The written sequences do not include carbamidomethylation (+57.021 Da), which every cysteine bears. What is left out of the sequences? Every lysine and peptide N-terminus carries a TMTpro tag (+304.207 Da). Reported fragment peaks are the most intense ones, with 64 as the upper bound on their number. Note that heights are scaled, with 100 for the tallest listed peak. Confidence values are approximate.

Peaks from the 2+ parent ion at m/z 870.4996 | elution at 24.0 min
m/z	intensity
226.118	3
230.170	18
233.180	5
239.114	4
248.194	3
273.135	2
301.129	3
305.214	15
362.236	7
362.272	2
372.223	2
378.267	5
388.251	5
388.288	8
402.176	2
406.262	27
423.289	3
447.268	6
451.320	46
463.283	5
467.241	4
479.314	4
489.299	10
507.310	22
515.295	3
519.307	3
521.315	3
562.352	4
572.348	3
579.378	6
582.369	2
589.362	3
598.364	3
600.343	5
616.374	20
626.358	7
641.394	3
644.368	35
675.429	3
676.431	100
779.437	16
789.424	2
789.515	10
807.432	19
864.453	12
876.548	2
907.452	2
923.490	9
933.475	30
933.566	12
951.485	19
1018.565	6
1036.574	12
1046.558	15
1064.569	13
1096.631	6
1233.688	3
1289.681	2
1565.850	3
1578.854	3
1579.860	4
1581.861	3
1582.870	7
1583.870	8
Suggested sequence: TTHYGSLPQK
Estimated confidence: confident, 99%
PTMs: only the fixed ones | Elemental formula: C66[13C]14H128N16[15N]4O22 | Theoretical neutral mass: 1738.9863 Da | Cleavages seen: 9 of 9 | Protein: Myelin basic protein (Mbp, P02688) | Position in protein: 91-100 | Measured neutral mass: 1738.985 Da | Order taken from the database: none
Assignments: 676.43 y_3, 451.32 y_1, 644.37 b_3, 933.48 b_6-H2O, 406.26 b_1, 507.31 b_2, 616.37 a_3, 951.49 b_6, 807.43 b_4, 779.44 a_4, 1046.56 b_7-H2O, 305.21 cleaved tag, 1064.57 b_7, 864.45 b_5, 933.57 y_6, 1036.57 a_7, 789.52 y_4, 489.30 b_2-H2O, 923.49 a_6, 626.36 b_3-H2O, 579.38 y_2, 1096.63 y_7, 378.27 a_1, 479.31 a_2, 239.11 int TH, 467.24 b_6-H2O^2, 562.35 y_2-NH3, 226.12 int PQ, 301.13 int HY, 1233.69 y_8, 1289.68 b_9, 402.18 int THY, 789.42 b_4-H2O, 876.55 y_5, 273.14 int HY-CO

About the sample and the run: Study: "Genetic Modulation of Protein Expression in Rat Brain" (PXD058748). Origin (species): Rattus norvegicus. The sample: material: whole brain. Cleavage enzyme: trypsin. Instrument: Orbitrap Fusion, HCD.